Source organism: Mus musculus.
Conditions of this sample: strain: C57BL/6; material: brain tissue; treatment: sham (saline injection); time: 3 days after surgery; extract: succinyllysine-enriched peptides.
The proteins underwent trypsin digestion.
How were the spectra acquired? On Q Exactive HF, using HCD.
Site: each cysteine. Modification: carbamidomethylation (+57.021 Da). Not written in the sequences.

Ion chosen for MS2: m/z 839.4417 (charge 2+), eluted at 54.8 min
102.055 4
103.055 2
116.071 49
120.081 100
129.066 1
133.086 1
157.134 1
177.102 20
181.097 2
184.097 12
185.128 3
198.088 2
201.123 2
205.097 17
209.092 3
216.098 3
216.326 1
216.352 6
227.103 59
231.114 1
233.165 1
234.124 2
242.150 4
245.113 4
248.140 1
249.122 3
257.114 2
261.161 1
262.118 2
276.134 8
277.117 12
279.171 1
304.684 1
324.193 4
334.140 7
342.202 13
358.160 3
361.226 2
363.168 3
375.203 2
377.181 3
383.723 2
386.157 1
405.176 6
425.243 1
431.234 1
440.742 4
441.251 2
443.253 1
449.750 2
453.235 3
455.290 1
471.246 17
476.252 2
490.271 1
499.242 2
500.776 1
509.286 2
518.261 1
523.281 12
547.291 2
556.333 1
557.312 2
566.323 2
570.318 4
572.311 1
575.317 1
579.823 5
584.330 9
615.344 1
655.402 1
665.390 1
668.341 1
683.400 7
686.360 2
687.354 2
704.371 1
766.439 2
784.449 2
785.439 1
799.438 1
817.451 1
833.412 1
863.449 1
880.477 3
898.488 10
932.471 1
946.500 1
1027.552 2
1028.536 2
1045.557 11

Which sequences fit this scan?
LK(succ)EIVTNFLAGFEP
Confidence: 99%
Alternatives: none in contention

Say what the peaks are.
116.071 is y(1) | 245.113 is y(2) | 342.202 is b(2) | 471.246 is b(3) | 584.330 is b(4) | 683.400 is b(5) | 784.449 is b(6) | 898.488 is b(7) | 449.750 is b(7)^2 | 1045.557 is b(8) | 523.281 is b(8)^2 | 579.823 is b(9)^2 | 615.344 is b(10)^2 | 227.103 is y(2)-H2O | 324.193 is b(2)-H2O | 453.235 is b(3)-H2O | 566.323 is b(4)-H2O | 665.390 is b(5)-H2O | 766.439 is b(6)-H2O | 880.477 is b(7)-H2O | 440.742 is b(7)-H2O^2 | 1027.552 is b(8)-H2O | 1028.536 is b(8)-NH3 | 443.253 is a(3) | 556.333 is a(4) | 655.402 is a(5) | 129.066 is internal AG | 157.134 is internal LA-CO | 177.102 is internal GF-CO | 185.128 is internal LA | 198.088 is internal TN-H2O | 201.123 is internal VT | 205.097 is internal GF | 216.098 is internal TN | 233.165 is internal FL-CO | 234.124 is internal NF-CO | 242.150 is internal LAG | 249.122 is internal FE-CO | 261.161 is internal FL | 262.118 is internal NF | 276.134 is internal AGF | 277.117 is internal FE | 334.140 is internal GFE | 358.160 is internal K(succ)E | 363.168 is internal TNF | 375.203 is internal NFL | 405.176 is internal AGFE | 476.252 is internal TNFL | 570.318 is internal K(succ)EIV | 102.055 is imm E | 120.081 is imm F

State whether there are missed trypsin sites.
No.

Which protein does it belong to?
ATP synthase F(1) complex subunit alpha, mitochondrial (Atp5f1a, Q03265), residues 540 to 553.